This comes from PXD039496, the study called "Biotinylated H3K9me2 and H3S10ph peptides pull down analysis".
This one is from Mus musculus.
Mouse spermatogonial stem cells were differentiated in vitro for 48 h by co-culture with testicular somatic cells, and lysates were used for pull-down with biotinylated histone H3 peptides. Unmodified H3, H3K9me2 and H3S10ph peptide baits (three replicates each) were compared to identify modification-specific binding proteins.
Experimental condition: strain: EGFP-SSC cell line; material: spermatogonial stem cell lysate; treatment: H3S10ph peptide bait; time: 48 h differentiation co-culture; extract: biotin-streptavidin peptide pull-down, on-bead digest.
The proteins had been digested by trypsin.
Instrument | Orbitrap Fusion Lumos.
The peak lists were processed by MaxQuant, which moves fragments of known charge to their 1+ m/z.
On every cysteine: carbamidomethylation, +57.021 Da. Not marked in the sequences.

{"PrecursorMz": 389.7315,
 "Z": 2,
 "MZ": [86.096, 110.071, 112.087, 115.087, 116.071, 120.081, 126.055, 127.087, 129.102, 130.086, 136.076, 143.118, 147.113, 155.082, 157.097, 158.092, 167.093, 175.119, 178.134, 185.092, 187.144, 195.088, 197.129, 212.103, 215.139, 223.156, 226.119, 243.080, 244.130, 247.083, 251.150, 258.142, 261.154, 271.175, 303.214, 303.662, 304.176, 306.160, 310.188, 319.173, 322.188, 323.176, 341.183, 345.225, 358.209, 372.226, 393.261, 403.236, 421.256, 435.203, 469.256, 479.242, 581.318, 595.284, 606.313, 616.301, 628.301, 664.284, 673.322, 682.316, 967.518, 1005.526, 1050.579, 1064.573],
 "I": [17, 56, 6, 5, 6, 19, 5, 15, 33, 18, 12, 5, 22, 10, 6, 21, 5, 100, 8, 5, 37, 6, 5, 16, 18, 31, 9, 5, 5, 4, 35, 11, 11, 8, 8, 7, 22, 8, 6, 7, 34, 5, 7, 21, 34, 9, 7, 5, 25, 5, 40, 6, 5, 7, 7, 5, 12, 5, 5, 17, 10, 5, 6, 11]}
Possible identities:
1. HLAVPNK	98%
Modifications: none; Elemental formula: C35H59N11O9; Theoretical neutral mass: 777.4497 Da; Error: -1.6 ppm; Matched intensity: 39%; Cleavages seen: 5 of 6; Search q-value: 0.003; From protein: GTP-binding protein 4 (Gtpbp4, Q99ME9); Location: 361-367; Observed mass: 777.448 Da; Termini: one end was not made by the enzyme
Peak assignments:
86.096	immonium L/I
110.071	immonium H
129.102	y1-H2O
130.086	y1-NH3
147.113	y1
223.156	a2
244.130	y2-NH3
251.150	b2
261.154	y2
304.176	b3-H2O
322.188	b3
341.183	y3-NH3
358.209	y3
393.261	a4
421.256	b4